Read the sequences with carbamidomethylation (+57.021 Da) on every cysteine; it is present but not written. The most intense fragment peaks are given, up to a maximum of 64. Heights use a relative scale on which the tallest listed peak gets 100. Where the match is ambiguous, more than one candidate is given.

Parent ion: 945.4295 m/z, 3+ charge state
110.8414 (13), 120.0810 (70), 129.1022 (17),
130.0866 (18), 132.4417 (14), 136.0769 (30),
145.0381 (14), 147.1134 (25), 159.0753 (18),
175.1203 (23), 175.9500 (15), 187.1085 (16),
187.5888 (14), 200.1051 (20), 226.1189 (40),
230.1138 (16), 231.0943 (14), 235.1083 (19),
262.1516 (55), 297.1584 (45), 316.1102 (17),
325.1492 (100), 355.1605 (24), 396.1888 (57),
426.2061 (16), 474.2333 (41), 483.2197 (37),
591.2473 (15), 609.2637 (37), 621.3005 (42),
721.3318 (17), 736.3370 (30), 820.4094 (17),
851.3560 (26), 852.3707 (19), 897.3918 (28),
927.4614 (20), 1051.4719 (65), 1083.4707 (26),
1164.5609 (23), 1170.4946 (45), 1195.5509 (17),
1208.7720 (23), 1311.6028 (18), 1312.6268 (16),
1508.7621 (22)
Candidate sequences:
- AN[Ammonia-loss]GVASSGVPQEAENEFLSLDDFPDSR | 0.35
- none of these | 0.65
Neutral mass: 2833.267 Da
Fragment matches: imm(F) at 120.0810; AS internal at 159.0753; y1 at 175.1203; PQ internal at 226.1189; y2 at 262.1516; a4 at 297.1584; b4 at 325.1492; PQE internal at 355.1605; b5 at 396.1888; y4 at 474.2333; b6 at 483.2197; b8-H2O at 609.2637; y5 at 621.3005; y6 at 736.3370; y7 at 851.3560; y9 at 1051.4719; y10 at 1164.5609; y11 at 1311.6028

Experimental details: organism=Homo sapiens. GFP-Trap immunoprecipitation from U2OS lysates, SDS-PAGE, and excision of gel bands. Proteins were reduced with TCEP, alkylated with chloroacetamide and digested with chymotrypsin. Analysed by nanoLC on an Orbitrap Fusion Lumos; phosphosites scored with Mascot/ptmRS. Acquisition details: instrument Orbitrap Fusion Lumos, fragmentation HCD.